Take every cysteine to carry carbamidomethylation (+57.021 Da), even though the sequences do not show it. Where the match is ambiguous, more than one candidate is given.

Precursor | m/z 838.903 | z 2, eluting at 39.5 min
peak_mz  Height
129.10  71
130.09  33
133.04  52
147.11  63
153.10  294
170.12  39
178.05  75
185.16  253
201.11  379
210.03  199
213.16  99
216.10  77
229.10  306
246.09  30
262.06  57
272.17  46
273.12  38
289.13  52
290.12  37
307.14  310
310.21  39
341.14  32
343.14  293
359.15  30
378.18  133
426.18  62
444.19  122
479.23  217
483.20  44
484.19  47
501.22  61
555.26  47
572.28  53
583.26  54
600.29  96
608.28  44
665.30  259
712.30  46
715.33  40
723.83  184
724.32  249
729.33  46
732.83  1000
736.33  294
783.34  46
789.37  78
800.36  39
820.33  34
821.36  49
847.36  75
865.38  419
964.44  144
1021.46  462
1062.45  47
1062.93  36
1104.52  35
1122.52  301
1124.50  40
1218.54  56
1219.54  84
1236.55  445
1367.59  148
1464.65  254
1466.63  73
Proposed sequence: VLPMNTGVEAGETACK
Confidence in the match: 99%
Modified residues: only the fixed ones; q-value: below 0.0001; Protein: Ornithine aminotransferase, mitochondrial (OAT, P04181); Residues: 136-151; Neutral mass: 1675.791 Da; Residues whose order the peaks leave open: none
Peak identities: 147.11 y1, 307.14 y2, 378.18 y3, 479.23 y4, 608.28 y5, 665.30 y6, 736.33 y7, 865.38 y8, 964.44 y9, 1021.46 y10, 1122.52 y11, 1236.55 y12, 1367.59 y13, 1464.65 y14, 732.83 y14++, 789.37 y15++, 213.16 b2, 310.21 b3, 129.10 y1-H2O, 130.09 y1-NH3, 289.13 y2-H2O, 290.12 y2-NH3, 847.36 y8-H2O, 1104.52 y11-H2O, 1218.54 y12-H2O, 1219.54 y12-NH3, 723.83 y14-H2O++, 724.32 y14-NH3++, 185.16 a2, 201.11 int PM-CO, 216.10 int NT, 229.10 int PM, 273.12 int NTG, 343.14 int PMN, 444.19 int PMNT, 501.22 int PMNTG, 600.29 int PMNTGV, 133.04 C(cam) immonium

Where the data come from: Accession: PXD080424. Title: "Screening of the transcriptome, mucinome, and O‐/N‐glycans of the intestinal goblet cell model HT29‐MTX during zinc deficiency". Sample: Homo sapiens. The proteins underwent trypsin digestion. The fragmentation method was HCD, and the measurements were made on Orbitrap Eclipse.